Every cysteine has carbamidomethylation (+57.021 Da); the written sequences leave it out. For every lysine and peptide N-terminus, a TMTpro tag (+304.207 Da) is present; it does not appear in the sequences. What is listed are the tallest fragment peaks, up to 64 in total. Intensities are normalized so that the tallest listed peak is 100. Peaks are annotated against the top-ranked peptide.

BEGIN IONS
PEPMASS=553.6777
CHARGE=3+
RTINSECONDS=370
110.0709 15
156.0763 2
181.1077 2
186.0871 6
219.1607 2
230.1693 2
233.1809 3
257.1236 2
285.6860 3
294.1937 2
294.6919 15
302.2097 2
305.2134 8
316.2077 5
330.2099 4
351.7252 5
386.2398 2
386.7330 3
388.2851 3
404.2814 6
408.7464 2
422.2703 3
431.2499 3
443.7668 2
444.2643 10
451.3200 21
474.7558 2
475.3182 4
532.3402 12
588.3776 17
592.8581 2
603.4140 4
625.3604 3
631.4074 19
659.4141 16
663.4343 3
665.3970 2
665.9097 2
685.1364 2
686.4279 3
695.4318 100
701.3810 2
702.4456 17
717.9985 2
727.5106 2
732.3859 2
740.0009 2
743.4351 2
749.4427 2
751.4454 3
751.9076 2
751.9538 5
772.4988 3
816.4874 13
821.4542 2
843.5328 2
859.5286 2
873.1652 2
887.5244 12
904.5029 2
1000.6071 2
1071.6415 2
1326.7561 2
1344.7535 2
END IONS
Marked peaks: 451.3200 [y1]; 588.3776 [y2]; 294.6919 [y2²⁺]; 659.4141 [y3]; 330.2099 [y3²⁺]; 772.4988 [y4]; 843.5328 [y5]; 422.2703 [y5²⁺]; 592.8581 [y9²⁺]; 404.2814 [b1]; 475.3182 [b2]; 532.3402 [b3]; 631.4074 [b4]; 702.4456 [b5]; 816.4874 [b6]; 887.5244 [b7]; 1000.6071 [b8]; 1071.6415 [b9]; 603.4140 [a4]; 859.5286 [a7]; 186.0871 [int. AN]; 257.1236 [int. ANA]; 110.0709 [H immonium]; 305.2134 [cleaved tag]
Best candidate: VAGVANALAHK - 0.99
Modifications: only the fixed ones
Calculated mass: 1658.0125 Da
Mass error: -0.7 ppm
Share of listed intensity explained: 51%
Bonds covered: 10 of 10
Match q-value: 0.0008
Precursor neutral mass: 1658.011 Da

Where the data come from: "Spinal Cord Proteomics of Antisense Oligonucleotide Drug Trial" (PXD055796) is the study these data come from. The biological material was derived from Homo sapiens. Experimental condition: run type: fraction series; material: spinal cord tissue; extract: high-pH reversed-phase peptide fraction; fraction: 23. Protein digestion was performed with trypsin. Instrument used: Orbitrap Astral. Fragmentation used: HCD.